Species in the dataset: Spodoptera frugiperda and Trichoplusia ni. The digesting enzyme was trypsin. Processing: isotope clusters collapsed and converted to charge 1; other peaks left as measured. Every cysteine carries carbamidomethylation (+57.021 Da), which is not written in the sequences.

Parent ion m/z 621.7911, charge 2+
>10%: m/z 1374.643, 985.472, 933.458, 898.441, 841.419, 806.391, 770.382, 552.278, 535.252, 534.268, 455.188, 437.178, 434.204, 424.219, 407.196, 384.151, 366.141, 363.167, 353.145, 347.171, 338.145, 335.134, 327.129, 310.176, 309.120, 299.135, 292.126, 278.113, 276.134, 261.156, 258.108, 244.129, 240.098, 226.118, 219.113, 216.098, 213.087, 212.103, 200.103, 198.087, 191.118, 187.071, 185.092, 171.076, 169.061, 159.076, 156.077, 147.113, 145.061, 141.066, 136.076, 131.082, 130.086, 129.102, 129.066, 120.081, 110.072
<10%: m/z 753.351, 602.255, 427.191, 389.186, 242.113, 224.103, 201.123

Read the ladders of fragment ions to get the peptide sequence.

Precursor at m/z 621.7911 and 2+, hence neutral mass 1241.568 Da.

Beginning at water plus a proton (19.018), read the y ions from the C-terminus:
y1 147.113: +128.095 = K
y2 261.156: +114.043 = N
y3 424.219: +163.063 = Y
y4 552.278: +128.059 = Q
y6 770.382: +218.104 = tentatively A + F, order unknown
y7 841.419: +71.037 = A
y8 898.441: +57.022 = G
y9 985.472: +87.031 = S
MH+ exceeds the last y ion by 257.10, corresponding to tentatively A + W, or C(+57.02) + P, or E + Q, order unknown

Series: b; read from: N-terminus; start: a proton (1.007):
b 187.071: +186.064 = tentatively W, or A + D, or E + G, order unknown
b 258.108: +71.037 = A

Combined: [186.064 Da]ASGA[218.104 Da]QYNK. These steps give only the mass of each gap.

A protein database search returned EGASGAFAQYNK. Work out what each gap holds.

186.064 Da is EG, whose residues add up to 186.064.
218.104 Da is FA, whose residues add up to 218.106.
The peptide's calculated mass is 1241.568 Da.

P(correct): 99%
Ions assigned: 147.113 y1+; 261.156 y2+; 424.219 y3+; 552.278 y4+; 770.382 y6+; 841.419 y7+; 898.441 y8+; 985.472 y9+; 187.071 b2+; 258.108 b3+; 129.102 y1-H2O+; 130.086 y1-NH3+; 244.129 y2-NH3+; 407.196 y3-NH3+; 534.268 y4-H2O+; 535.252 y4-NH3+; 753.351 y6-NH3+; 169.061 b2-H2O+; 240.098 b3-H2O+; 327.129 b4-H2O+; 384.151 b5-H2O+; 455.188 b6-H2O+; 602.255 b7-H2O+; 159.076 a2+; 129.066 internal GA; 145.061 internal SG; 191.118 internal AF-CO; 198.087 internal GAS-H2O; 200.103 internal AQ; 216.098 internal GAS; 219.113 internal AF; 276.134 internal GAF; 278.113 internal YN; 292.126 internal QY; 347.171 internal FAQ; 363.167 internal AQY; 120.081 Imm-F; 136.076 Imm-Y